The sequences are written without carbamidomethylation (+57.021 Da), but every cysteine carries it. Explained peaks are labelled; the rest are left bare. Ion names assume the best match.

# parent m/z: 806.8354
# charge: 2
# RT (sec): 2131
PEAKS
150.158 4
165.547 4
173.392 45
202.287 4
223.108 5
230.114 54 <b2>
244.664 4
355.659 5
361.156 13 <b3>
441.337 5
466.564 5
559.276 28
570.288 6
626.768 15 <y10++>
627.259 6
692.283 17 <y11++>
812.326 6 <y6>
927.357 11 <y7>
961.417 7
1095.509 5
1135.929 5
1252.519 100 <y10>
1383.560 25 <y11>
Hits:
  TQMPDIDMDFDER - strong, 90%
Mods: none
Molecular formula: C66H101N17O26S2
Intensity explained: 64%
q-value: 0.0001
Protein: DNA polymerase III subunit alpha (dnaE, A0A0D8FRC1)
Protein positions: 414-426
Order not fixed by the main ion series: T1-Q2, P4-I6, M8-R13

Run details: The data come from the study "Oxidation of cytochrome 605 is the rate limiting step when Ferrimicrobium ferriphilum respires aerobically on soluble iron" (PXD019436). The analysed material came from Ferrimicrobium acidiphilum DSM 19497. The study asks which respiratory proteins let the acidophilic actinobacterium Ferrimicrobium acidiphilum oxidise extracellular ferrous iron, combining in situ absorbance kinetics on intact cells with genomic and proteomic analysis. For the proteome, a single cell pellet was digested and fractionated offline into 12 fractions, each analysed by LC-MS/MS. Digestion enzyme: trypsin. The instrument in this experiment was Orbitrap Fusion; ions were fragmented by HCD.